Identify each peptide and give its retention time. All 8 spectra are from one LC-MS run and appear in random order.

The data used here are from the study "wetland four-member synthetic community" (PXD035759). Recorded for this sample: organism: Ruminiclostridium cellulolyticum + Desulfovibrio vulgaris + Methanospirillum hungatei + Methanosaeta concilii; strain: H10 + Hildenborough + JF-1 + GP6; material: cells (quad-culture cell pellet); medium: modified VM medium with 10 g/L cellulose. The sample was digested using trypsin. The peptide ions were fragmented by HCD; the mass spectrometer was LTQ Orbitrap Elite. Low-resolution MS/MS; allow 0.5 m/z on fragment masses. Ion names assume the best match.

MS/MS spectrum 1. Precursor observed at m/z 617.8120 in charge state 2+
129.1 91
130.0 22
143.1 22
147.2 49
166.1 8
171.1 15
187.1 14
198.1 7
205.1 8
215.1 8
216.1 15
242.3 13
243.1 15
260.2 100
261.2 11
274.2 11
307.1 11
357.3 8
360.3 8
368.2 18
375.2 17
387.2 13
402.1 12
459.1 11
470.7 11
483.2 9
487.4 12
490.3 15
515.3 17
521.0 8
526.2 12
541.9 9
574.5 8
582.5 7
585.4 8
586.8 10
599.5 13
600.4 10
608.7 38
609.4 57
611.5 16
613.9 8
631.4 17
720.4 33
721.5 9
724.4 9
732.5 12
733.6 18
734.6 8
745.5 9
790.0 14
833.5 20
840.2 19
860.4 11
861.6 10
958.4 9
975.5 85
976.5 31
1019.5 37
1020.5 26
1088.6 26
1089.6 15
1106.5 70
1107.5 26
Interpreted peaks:
  147.2 y1 +K
  260.2 y2 +L
  375.2 y3 +D
  490.3 y4 +D
  720.4 y6 +TE
  833.5 y7 +I
  1019.5 y9 +GE
  1106.5 y10 +S
  216.1 b2 +KS
  402.1 b4 +GE
  515.3 b5 +I
  745.5 b7 +TE
  860.4 b8 +D
  975.5 b9 +D
  1088.6 b10 +L
  129.1 y1-H2O
  242.3 y2-H2O
  357.3 y3-H2O
  198.1 b2-H2O
  958.4 b9-NH3
  608.7 prec-H2O++
  721.5 y6 13C
  976.5 b9 13C
  1020.5 y9 13C
  1089.6 b10 13C
  1107.5 y10 13C
Putative peptide: KSGEITEDDLK (very high)
Eluted at 24.3 min

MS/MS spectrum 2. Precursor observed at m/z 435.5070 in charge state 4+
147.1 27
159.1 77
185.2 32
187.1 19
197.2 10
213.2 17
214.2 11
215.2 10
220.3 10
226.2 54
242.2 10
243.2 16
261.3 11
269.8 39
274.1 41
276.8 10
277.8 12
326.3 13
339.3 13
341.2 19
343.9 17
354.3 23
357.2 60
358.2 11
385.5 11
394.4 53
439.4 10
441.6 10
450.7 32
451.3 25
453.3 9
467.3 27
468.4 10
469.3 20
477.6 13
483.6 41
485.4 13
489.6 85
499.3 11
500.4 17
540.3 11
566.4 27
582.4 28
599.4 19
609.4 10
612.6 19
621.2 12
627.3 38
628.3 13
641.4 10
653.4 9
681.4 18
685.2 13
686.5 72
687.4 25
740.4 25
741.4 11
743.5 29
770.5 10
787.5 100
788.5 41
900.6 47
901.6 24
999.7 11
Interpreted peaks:
  147.1 y1 +K
  357.2 y3 +PL
  485.4 y4 +K
  599.4 y5 +N
  686.5 y6 +S
  343.9 y6++
  787.5 y7 +T
  394.4 y7++
  900.6 y8 +L
  450.7 y8++
  999.7 y9 +V
  500.4 y9++
  621.2 y11++ +QI
  685.2 y12++ +K
  489.6 y13+++ +P
  159.1 b2 +SA
  274.1 b3 +D
  499.3 b5 +PK
  627.3 b6 +Q
  242.2 y2-H2O
  339.3 y3-H2O
  467.3 y4-H2O
  582.4 y5-NH3
  770.5 y7-NH3
  609.4 b6-H2O
  243.2 y2-NH3 or y4++
  740.4 b7 or b14++
  358.2 y3 13C
  628.3 b6 13C
  687.4 y6 13C
  788.5 y7 13C
  901.6 y8 13C
Putative peptide: SADPKQIVLTSNKPLK (very high)
Eluted at 22.4 min

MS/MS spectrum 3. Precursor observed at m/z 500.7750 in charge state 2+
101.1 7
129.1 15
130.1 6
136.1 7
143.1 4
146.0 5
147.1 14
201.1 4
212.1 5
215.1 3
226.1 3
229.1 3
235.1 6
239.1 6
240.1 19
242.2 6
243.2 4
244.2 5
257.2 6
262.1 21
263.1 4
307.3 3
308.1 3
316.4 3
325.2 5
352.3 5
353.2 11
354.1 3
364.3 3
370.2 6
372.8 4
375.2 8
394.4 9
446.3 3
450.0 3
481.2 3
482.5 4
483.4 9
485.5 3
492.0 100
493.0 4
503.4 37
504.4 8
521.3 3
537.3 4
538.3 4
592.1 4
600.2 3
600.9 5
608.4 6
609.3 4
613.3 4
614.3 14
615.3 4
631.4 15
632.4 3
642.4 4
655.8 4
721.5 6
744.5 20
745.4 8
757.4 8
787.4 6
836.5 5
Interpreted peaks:
  147.1 y1 +K
  262.1 y2 +D
  375.2 y3 +I
  446.3 y4 +A
  503.4 y5 +G
  631.4 y6 +Q
  744.5 y7 +L
  257.2 b2 +QQ
  370.2 b3 +L
  129.1 y1-H2O
  244.2 y2-H2O
  613.3 y6-H2O
  614.3 y6-NH3
  239.1 b2-H2O
  240.1 b2-NH3
  352.3 b3-H2O
  353.2 b3-NH3
  481.2 b4-NH3
  537.3 b5-H2O
  538.3 b5-NH3
  608.4 b6-H2O
  721.5 b7-H2O
  101.1 a1
  229.1 a2
  492.0 prec-H2O++
  354.1 b3-NH3 13C
  504.4 y5 13C
  615.3 y6-NH3 13C
  632.4 y6 13C
  745.4 y7 13C
Putative peptide: QQLQGAIDK (very high)
Eluted at 12.4 min

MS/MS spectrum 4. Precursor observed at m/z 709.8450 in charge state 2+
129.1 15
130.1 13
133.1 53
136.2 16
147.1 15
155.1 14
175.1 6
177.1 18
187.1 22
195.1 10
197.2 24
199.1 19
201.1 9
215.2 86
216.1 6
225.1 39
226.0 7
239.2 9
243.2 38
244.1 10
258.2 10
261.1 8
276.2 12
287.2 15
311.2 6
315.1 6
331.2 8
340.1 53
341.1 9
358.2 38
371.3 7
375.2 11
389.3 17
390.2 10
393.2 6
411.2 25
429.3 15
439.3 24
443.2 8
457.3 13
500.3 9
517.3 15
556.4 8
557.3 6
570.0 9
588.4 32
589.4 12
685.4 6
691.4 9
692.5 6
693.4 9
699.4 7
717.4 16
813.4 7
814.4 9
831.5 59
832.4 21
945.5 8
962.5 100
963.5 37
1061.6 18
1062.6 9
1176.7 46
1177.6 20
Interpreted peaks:
  147.1 y1 +K
  276.2 y2 +E
  389.3 y3 +L
  517.3 y4 +Q
  588.4 y5 +A
  717.4 y6 +E
  831.5 y7 +N
  962.5 y8 +M
  1061.6 y9 +V
  1176.7 y10 +D
  243.2 b2 +EL
  358.2 b3 +D
  457.3 b4 +V
  129.1 y1-H2O
  258.2 y2-H2O
  371.3 y3-H2O
  500.3 y4-NH3
  699.4 y6-H2O
  945.5 y8-NH3
  225.1 b2-H2O
  340.1 b3-H2O
  439.3 b4-H2O
  685.4 b6-NH3
  215.2 a2
  429.3 a4
  814.4 y7-NH3 or b7-NH3
  589.4 y5 13C
  832.4 y7 13C
  963.5 y8 13C
  1062.6 y9 13C
  1177.6 y10 13C
Putative peptide: ELDVMNEAQLEK (very high)
Eluted at 33.4 min

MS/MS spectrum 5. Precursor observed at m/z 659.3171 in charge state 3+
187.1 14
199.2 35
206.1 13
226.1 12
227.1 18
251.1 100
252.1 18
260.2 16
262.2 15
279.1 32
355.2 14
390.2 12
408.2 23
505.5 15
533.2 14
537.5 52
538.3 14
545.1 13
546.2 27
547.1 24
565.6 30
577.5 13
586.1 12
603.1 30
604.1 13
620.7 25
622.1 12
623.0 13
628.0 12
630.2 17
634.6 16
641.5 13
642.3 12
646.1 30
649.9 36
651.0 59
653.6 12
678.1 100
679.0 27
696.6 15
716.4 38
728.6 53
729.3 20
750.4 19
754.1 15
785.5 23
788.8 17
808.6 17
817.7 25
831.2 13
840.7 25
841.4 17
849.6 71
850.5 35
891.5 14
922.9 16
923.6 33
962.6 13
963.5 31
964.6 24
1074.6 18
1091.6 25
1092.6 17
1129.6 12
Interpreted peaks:
  262.2 y2 +SR
  390.2 y3 +Q
  537.5 y4 +M(ox)
  1129.6 y9
  565.6 y9++
  678.1 y11++ +PQ
  728.6 y12++ +T
  849.6 y14++ +EI
  922.9 y15++ +F
  279.1 b2 +MF
  408.2 b3 +E
  622.1 b5 +IT
  251.1 a2
  653.6 prec-H2O+++
  538.3 y4 13C
Putative peptide: MFEITPQHDLNIM(ox)QSR (very high)
Eluted at 36.5 min

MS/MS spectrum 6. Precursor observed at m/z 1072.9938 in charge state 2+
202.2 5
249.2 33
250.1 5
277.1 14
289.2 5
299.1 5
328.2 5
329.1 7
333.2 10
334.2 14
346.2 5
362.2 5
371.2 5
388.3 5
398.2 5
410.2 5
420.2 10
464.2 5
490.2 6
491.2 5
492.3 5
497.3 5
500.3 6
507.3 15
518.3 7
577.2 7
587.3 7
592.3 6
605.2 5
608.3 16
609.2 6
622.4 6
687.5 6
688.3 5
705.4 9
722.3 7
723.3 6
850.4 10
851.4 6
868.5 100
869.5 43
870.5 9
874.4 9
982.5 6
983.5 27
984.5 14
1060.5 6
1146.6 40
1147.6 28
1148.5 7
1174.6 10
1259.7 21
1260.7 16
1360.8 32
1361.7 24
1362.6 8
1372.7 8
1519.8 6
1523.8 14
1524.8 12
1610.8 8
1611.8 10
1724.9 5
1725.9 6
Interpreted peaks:
  333.2 y2 +WK
  420.2 y3 +S
  507.3 y4 +S
  608.3 y5 +T
  868.5 y7 +PY
  983.5 y8 +D
  1146.6 y9 +Y
  1259.7 y10 +I
  1360.8 y11 +T
  1523.8 y12 +Y
  1610.8 y13 +S
  1724.9 y14 +N
  277.1 b2 +YL
  334.2 b3 +G
  622.4 b6 +SNS
  490.2 y4-NH3
  850.4 y7-H2O
  518.3 b5-NH3
  605.2 b6-NH3
  982.5 b9-NH3
  1519.8 b13-H2O
  249.2 a2
  609.2 y5 13C
  869.5 y7 13C
  984.5 y8 13C
  1147.6 y9 13C
  1260.7 y10 13C
  1361.7 y11 13C
  1524.8 y12 13C
Putative peptide: YLGSNSYTIYDPYTSSWK (very high)
Eluted at 49.2 min

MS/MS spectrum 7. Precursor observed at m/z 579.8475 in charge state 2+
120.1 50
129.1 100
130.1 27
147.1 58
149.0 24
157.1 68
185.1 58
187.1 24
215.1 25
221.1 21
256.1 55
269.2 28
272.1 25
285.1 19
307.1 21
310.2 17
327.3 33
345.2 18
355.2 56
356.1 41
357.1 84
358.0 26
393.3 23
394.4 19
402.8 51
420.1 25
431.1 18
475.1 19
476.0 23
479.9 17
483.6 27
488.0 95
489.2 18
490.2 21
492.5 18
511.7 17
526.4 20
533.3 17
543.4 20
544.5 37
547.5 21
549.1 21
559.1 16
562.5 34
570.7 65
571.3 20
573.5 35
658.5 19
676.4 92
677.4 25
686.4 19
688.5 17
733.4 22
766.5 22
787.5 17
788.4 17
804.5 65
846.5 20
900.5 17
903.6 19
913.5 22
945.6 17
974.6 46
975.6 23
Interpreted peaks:
  147.1 y1 +K
  393.3 y3 +FV
  676.4 y6 +PAD
  804.5 y7 +K
  402.8 y7++
  903.6 y8 +V
  974.6 y9 +A
  488.0 y9++
  544.5 y10++ +I
  185.1 b2 +AI
  256.1 b3 +A
  355.2 b4 +V
  766.5 b8
  913.5 b9 +F
  129.1 y1-H2O
  157.1 a2
  327.3 a4
  570.7 prec-H2O++
  120.1 F immonium
  677.4 y6 13C
  975.6 y9 13C
Putative peptide: AIAVKPADFVK (very high)
Eluted at 27.6 min

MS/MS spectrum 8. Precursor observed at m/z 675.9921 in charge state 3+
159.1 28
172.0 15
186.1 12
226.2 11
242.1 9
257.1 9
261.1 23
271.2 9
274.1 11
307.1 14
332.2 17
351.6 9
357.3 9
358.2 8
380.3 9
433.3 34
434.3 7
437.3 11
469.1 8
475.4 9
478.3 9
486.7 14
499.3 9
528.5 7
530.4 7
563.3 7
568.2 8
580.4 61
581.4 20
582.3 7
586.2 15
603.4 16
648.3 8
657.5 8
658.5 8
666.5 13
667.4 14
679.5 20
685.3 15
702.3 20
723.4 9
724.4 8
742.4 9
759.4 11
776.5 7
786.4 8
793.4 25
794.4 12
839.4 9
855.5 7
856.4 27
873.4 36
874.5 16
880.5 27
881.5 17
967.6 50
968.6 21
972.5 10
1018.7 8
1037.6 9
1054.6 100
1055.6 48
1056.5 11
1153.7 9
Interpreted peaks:
  261.1 y2 +NK
  332.2 y3 +A
  433.3 y4 +T
  580.4 y5 +F
  679.5 y6 +V
  793.4 y7 +N
  880.5 y8 +S
  967.6 y9 +S
  1054.6 y10 +S
  1153.7 y11 +V
  274.1 b2 +WS
  603.4 b6
  702.3 b7 +V
  759.4 b8 +G
  873.4 b9 +N
  972.5 b10 +V
  530.4 b11++ +S
  563.3 y5-NH3
  776.5 y7-NH3
  1037.6 y10-NH3
  357.3 b3-H2O
  586.2 b6-NH3
  685.3 b7-NH3
  742.4 b8-NH3
  855.5 b9-H2O
  856.4 b9-NH3
  159.1 W immonium
  434.3 y4 13C
  581.4 y5 13C
  794.4 y7 13C
  874.5 b9 13C
  881.5 y8 13C
  968.6 y9 13C
  1055.6 y10 13C
Putative peptide: WSTGGNVGNVSSSNVFTANK (very high)
Eluted at 34.4 min